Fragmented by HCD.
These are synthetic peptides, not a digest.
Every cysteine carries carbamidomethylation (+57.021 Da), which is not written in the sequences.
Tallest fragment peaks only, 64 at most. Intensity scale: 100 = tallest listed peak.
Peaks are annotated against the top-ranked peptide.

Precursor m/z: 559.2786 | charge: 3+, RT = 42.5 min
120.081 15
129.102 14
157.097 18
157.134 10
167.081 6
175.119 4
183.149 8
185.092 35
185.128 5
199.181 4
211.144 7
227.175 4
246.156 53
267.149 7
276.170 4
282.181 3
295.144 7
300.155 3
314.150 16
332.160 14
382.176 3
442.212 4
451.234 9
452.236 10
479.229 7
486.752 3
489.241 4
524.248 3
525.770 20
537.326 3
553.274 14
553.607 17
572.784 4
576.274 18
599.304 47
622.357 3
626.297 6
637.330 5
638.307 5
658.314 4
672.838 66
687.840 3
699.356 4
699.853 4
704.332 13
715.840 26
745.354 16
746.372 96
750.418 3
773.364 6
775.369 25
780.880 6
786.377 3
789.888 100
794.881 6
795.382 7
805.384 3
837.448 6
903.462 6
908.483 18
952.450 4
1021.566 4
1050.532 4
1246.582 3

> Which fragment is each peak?
120.081 imm(F), 157.097 a2, 167.081 b2-H2O, 175.119 y1, 185.092 b2, 246.156 y2, 267.149 internal-FF-CO, 276.170 internal-FK, 295.144 internal-FF, 314.150 b3-H2O, 332.160 b3, 382.176 internal-SFF, 442.212 internal-FFF, 451.234 b7++, 452.236 y8++, 479.229 b4, 486.752 b8++, 489.241 y4, 525.770 y9++, 553.274 p-H2O+++, 553.607 p-NH3+++, 576.274 y5, 599.304 y10++, 626.297 b5, 672.838 y11++, 704.332 y6, 715.840 b12++, 746.372 y12++, 773.364 b6, 775.369 y7, 780.880 y13-H2O++, 789.888 y13++, 903.462 y8, 1050.532 y9

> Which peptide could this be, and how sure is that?
PSFFFFKAQSQDAR
Confidence: confident
Alternative assignments: none in contention

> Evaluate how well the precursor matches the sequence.
The theoretical m/z is 559.2791, which gives an error of -0.9 ppm.